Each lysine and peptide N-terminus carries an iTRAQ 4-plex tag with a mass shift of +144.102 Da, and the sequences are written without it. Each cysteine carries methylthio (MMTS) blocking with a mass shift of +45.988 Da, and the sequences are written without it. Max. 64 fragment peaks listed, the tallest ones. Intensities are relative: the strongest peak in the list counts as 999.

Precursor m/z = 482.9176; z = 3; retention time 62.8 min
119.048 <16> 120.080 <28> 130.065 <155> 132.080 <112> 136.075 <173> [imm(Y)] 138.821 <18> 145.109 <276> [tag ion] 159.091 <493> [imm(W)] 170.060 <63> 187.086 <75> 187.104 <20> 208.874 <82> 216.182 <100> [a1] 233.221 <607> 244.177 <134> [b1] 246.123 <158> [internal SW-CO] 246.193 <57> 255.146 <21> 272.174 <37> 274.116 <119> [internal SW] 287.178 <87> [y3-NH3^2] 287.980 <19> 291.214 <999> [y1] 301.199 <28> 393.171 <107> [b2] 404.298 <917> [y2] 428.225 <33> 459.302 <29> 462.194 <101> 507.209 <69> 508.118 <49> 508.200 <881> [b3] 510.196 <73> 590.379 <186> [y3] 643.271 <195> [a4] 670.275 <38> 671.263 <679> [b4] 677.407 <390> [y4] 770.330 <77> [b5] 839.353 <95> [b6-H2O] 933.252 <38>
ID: VCN[+0.9840]YVSWIK
Confidence: near certain, 99%
Elemental formula: C61[13C]6H103N13[15N]2O16S2 | Theoretical neutral mass: 1445.7291 Da | Mass error: +1.3 ppm | Matched intensity: 77% | Cleavages seen: 8 of 8 | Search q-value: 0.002 | Protein: Serine protease 1 (PRSS1, P00760)

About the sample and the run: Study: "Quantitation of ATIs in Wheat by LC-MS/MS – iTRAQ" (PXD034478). The study covers Triticum aestivum and Triticum turgidum subsp. durum. Flour extracted with 50% 1-propanol/Tris/DTT (total extractable protein), acetone precipitation, trypsin digestion, iTRAQ 4-plex labelling, high-pH RP fractionation into 12 fractions, nanoLC on PepMap C18 with Q Exactive HF DDA. The sample: material: wholemeal flour (grain); extract: total extractable protein (50% 1-propanol, Tris-HCl, DTT), tryptic peptides; itraq mix: control cultivar (114, 116) and ATI-silenced line (115, 117). The protease here was trypsin. Acquired on Q Exactive HF.